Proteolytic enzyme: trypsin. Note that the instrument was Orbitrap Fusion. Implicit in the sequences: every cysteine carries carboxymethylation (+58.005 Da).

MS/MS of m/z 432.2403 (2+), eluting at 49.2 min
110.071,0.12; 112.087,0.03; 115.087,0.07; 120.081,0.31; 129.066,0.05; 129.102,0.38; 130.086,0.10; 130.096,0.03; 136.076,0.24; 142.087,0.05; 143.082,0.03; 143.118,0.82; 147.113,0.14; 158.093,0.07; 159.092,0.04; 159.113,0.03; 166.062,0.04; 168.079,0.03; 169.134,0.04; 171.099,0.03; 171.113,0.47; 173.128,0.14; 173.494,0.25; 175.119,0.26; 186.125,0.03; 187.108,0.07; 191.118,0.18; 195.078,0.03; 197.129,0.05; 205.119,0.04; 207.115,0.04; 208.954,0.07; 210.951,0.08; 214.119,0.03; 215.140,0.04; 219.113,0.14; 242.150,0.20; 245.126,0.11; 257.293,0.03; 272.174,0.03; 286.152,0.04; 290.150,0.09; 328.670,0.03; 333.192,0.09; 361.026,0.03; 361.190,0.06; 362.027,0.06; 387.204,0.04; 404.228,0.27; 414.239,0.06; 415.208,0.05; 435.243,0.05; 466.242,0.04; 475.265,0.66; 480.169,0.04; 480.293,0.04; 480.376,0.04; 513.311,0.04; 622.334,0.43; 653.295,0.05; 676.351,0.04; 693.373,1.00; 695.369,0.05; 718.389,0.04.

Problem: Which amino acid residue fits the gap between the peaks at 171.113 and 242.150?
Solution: Difference 71.037, in line with alanine (A) (residue mass 71.037).

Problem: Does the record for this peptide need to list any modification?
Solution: None to report.

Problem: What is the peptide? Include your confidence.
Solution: AVAFAAASR (0.99)

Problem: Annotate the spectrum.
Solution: 693.373 y7 | 143.118 a2 | 475.265 y5 | 171.113 b2 | 622.334 y6 | 120.081 imm(F) | 404.228 y4 | 175.119 y1 | 242.150 b3 | 191.118 int AF-CO | 219.113 int AF | 245.126 y2-NH3 | 333.192 y3 | 290.150 int AFA | 158.093 y1-NH3 | 115.087 int AA-CO | 361.190 int AFAA | 676.351 y7-NH3 | 387.204 y4-NH3 | 112.087 imm(R-NH3) | 143.082 int AA | 214.119 int AAA

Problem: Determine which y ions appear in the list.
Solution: y1, y3, y4, y5, y6 and y7.